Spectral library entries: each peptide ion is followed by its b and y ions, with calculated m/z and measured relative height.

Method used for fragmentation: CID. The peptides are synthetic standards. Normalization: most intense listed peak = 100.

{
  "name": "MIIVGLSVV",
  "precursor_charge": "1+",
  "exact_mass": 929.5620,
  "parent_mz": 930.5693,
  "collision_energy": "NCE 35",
  "mz": [304.187,358.216,417.271,457.284,474.292,514.306,573.361,627.390,686.445,714.422,799.529,813.490],
  "i": [1,2,1,5,5,11,18,41,12,42,3,100],
  "ion": ["y3+","b3+","y4+","b4+","y5+","b5+","y6+","b6+","y7+","b7+","y8+","b8+"]
}

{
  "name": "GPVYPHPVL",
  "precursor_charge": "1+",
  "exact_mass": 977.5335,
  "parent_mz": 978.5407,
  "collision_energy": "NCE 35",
  "mz": [328.223,417.213,465.282,514.266,562.335,651.325,725.398,748.378,824.466,847.446,921.519],
  "i": [21,2,25,3,73,100,35,7,5,65,2],
  "ion": ["y3+","b4+","y4+","b5+","y5+","b6+","y6+","b7+","y7+","b8+","y8+"]
}

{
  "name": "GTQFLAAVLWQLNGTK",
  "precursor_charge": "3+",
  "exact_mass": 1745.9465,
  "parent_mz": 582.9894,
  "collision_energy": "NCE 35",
  "mz": [248.160,287.135,305.182,330.687,419.225,423.727,434.203,480.269,529.803,532.309,547.287,565.322,600.840,618.325,657.382,660.367,689.362,730.917,788.430,846.447,901.514,959.531,1058.599,1087.594,1129.636,1200.674,1215.652,1328.736,1442.779],
  "i": [3,5,20,6,40,49,6,41,29,55,51,100,21,47,12,49,36,46,61,88,29,13,2,7,1,1,5,1,1],
  "ion": ["y2+","b3+","y3+","y6++","y4+","y7++","b4+","y8++","y9++","y5+","b5+","y10++","y11++","b6+","y12++","y6+","b7+","y13++","b8+","y7+","b9+","y8+","y9+","b10+","y10+","y11+","b11+","b12+","b13+"]
}

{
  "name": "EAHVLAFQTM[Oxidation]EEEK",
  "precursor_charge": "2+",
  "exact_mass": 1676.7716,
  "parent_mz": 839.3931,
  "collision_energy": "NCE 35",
  "mz": [276.155,338.146,405.198,437.214,529.229,534.241,550.298,621.290,621.336,637.298,681.276,701.819,739.353,766.340,768.404,774.872,782.324,896.462,910.382,997.510,1057.451,1128.488,1144.546,1241.572,1273.588,1340.640,1402.631,1477.699,1531.673],
  "i": [4,20,3,26,1,6,33,45,45,2,10,2,70,5,23,12,25,15,24,7,87,100,7,98,6,27,10,1,10],
  "ion": ["y2+","b3+","y3+","b4+","y8++","y4+","b5+","y10++","b6+","b11++","y5+","b12++","y12++","b13++","b7+","y13++","y6+","b8+","y7+","b9+","y8+","y9+","b10+","y10+","b11+","y11+","b12+","y12+","b13+"]
}

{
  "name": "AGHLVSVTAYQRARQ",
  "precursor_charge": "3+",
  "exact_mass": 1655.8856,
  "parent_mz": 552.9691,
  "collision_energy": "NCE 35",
  "mz": [266.125,283.158,303.178,374.215,379.209,383.216,411.222,418.735,446.741,478.277,497.265,500.267,530.316,546.799,565.309,590.315,639.849,642.346,658.374,664.378,696.391,755.916,764.921,765.425,793.432,821.438,836.462,892.475,993.522,999.526,1283.686],
  "i": [24,1,1,1,19,1,1,1,2,14,5,1,3,12,2,51,100,2,1,1,74,4,6,6,1,1,1,1,1,1,1],
  "ion": ["b3+","b6++","y2+","y3+","b4+","b8++","y6++","b9++","y7++","b5+","y8++","b10++","y4+","y9++","b6+","y10++","y11++","b12++","y5+","b7+","y12++","b14++","y13++","b8+","y14++","y6+","b9+","y7+","y8+","b10+","b12+"]
}

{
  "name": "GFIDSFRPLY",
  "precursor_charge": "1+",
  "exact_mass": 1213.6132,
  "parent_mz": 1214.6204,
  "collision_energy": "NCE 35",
  "mz": [392.218,433.208,520.240,548.319,667.309,695.388,782.420,823.410,897.446,920.462,1010.531,1033.547,1157.599],
  "i": [3,1,1,2,2,3,100,35,3,1,1,11,1],
  "ion": ["y3+","b4+","b5+","y4+","b6+","y5+","y6+","b7+","y7+","b8+","y8+","b9+","y9+"]
}

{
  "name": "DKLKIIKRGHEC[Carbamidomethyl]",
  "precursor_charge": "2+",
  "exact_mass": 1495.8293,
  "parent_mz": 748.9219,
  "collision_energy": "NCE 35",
  "mz": [244.129,308.091,356.242,357.213,420.289,445.150,450.229,485.308,498.340,502.171,506.771,526.851,570.819,595.380,598.392,627.361,658.273,659.901,691.408,711.476,786.368,839.571,899.452,995.672,1012.536,1052.694,1140.631,1189.753,1253.715,1318.795],
  "i": [3,1,1,10,1,3,1,7,1,7,3,1,15,21,9,32,24,87,100,12,29,5,54,13,53,4,19,7,4,1],
  "ion": ["b2+","y2+","b6++","b3+","b7++","y3+","y7++","b4+","b8++","y4+","y8++","b9++","y9++","b10++","b5+","y10++","y5+","b11++","y11++","b6+","y6+","b7+","y7+","b8+","y8+","b9+","y9+","b10+","y10+","b11+"]
}

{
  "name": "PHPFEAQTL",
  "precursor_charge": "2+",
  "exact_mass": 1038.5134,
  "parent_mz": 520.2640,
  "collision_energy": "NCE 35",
  "mz": [233.150,235.119,240.124,304.645,332.172,340.164,361.208,404.193,432.245,454.717,471.738,479.240,561.288,608.283,679.320,708.356,805.409,807.378,908.426],
  "i": [36,26,1,1,1,2,12,25,18,100,1,9,2,26,30,1,11,68,11],
  "ion": ["y2+","b2+","b4++","b5++","b3+","b6++","y3+","b7++","y4+","b8++","y8++","b4+","y5+","b5+","b6+","y6+","y7+","b7+","b8+"]
}

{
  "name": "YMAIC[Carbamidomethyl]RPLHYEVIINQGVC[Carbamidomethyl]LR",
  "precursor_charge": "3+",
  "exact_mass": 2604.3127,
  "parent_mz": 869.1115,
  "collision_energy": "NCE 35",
  "mz": [274.155,288.203,295.111,366.148,366.695,398.186,423.716,448.234,479.232,480.258,503.254,536.800,547.302,571.784,586.334,604.324,639.263,650.856,653.315,717.836,732.382,732.387,767.371,795.364,800.917,823.913,846.425,857.459,880.455,892.417,905.985,937.476,959.509,1005.501,1030.016,1064.051,1072.593,1120.593,1142.560,1156.112,1171.662,1221.632,1300.704,1305.623,1434.666,1463.767,1533.734,1600.826,1646.818,1759.902,1873.945],
  "i": [1,1,1,2,1,1,1,9,1,2,1,1,5,9,1,23,4,2,12,54,14,14,100,8,3,85,45,23,18,2,3,20,39,5,14,7,23,9,7,9,20,1,7,1,1,3,1,1,1,1,1],
  "ion": ["y4++","y2+","b2+","b3+","y6++","b6++","y7++","y3+","b4+","y8++","b8++","y9++","y4+","b9++","y10++","y5+","b5+","y11++","b10++","b11++","y6+","y12++","b12++","b6+","y13++","b13++","y7+","y14++","b14++","b7+","y15++","b15++","y8+","b8+","b17++","y17++","y9+","y18++","b9+","y19++","y10+","y20++","y11+","b10+","b11+","y12+","b12+","y13+","b13+","b14+","b15+"]
}

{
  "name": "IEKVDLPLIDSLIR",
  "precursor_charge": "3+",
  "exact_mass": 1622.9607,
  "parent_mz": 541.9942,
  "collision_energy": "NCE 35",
  "mz": [175.119,201.147,235.652,243.134,288.203,293.166,302.177,349.708,358.719,371.229,398.234,401.287,415.261,454.776,463.787,470.297,488.319,511.318,520.329,568.832,585.324,603.346,612.348,668.890,691.424,698.408,716.430,725.432,755.946,795.461,829.514,908.545,926.567,1021.629,1039.651,1136.656,1223.688],
  "i": [2,1,1,4,15,1,1,7,16,1,19,9,1,60,47,2,29,77,5,12,12,100,6,12,13,35,56,6,4,4,10,35,2,1,1,1,1],
  "ion": ["y1+","y3++","b4++","b2+","y2+","b5++","y5++","b6++","y6++","b3+","b7++","y3+","y7++","b8++","y8++","b4+","y4+","b9++","y9++","b10++","b5+","y5+","b11++","b12++","y12++","b6+","y6+","b13++","y13++","b7+","y7+","b8+","y8+","b9+","y9+","b10+","b11+"]
}

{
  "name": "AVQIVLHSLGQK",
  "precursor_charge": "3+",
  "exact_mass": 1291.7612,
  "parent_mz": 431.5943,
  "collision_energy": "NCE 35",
  "mz": [138.089,147.113,171.113,275.171,299.171,332.193,335.188,381.237,391.730,412.255,441.264,445.277,481.295,497.806,511.324,532.309,561.835,611.369,624.408,669.368,761.467,782.452,848.499,881.520,994.604],
  "i": [1,1,8,1,4,2,1,1,3,1,4,1,1,22,1,1,100,1,1,1,1,1,1,1,1],
  "ion": ["y2++","y1+","b2+","y2+","b3+","y3+","y6++","b7++","y7++","b4+","y8++","y4+","b9++","y9++","b5+","y5+","y10++","y11++","b6+","y6+","b7+","y7+","b8+","y8+","y9+"]
}

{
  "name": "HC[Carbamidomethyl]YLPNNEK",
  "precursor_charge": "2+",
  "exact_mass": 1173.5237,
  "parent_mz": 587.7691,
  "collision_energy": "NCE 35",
  "mz": [276.155,298.097,301.151,336.152,357.693,390.198,393.174,439.224,450.195,461.160,504.241,514.716,519.240,574.244,601.294,671.297,714.378,785.340,877.441,899.383,1028.425,1037.472],
  "i": [4,44,1,1,1,5,1,1,1,15,4,6,17,58,67,2,30,5,100,7,14,52],
  "ion": ["y2+","b2+","y5++","b5++","y6++","y3+","b6++","y7++","b7++","b3+","y4+","b8++","y8++","b4+","y5+","b5+","y6+","b6+","y7+","b7+","b8+","y8+"]
}